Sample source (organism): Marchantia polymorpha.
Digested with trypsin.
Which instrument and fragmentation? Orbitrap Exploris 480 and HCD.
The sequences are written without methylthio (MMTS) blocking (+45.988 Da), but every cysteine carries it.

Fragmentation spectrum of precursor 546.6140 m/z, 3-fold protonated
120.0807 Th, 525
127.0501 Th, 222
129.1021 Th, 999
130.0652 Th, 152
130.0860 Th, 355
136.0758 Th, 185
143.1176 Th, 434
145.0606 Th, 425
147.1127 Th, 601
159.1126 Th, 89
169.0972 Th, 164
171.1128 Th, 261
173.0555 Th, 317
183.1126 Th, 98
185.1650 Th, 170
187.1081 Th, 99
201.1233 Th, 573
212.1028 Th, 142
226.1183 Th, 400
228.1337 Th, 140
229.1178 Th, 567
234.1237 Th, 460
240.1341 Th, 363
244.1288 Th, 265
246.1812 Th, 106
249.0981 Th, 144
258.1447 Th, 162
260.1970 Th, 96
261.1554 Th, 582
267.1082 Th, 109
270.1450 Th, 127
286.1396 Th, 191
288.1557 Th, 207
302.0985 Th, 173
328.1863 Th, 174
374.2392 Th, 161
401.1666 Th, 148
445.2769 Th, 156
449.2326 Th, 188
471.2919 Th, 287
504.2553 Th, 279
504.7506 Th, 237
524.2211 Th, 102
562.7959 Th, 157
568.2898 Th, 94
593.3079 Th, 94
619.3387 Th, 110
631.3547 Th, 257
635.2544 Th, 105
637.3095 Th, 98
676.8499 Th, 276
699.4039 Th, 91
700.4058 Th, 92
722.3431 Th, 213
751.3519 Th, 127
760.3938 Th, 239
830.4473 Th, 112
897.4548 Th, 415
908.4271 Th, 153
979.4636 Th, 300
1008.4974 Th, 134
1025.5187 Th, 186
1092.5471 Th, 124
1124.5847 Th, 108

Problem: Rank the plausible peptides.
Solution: DGLDLVQHEWALNK
Reliability: 0.99
Lower-ranked matches: nothing close

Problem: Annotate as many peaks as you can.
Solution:
129.1021  y1-H2O
130.0860  y1-NH3
145.0606  a2
147.1127  y1
173.0555  b2
244.1288  y2-NH3
258.1447  a3
261.1554  y2
286.1396  b3
328.1863  int(DLV)
374.2392  y3
401.1666  b4
445.2769  y4
449.2326  y7++
504.2553  y8-H2O++
504.7506  y8-NH3++
524.2211  int(HEWA)
562.7959  y9++
619.3387  y10++
631.3547  y5
676.8499  y11++
760.3938  y6
897.4548  y7
1008.4974  y8-NH3
1025.5187  y8
1124.5847  y9

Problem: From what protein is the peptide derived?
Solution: ER membrane protein complex subunit 3 (AXG93_1913s1680, A0A176WLF2), residues 225 to 238.

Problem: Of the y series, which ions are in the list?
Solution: y1, y2, y3, y4, y5, y6, y7, y8, y9, y10 and y11.

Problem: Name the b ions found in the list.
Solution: b2, b3 and b4.

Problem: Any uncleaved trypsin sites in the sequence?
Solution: No missed cleavages.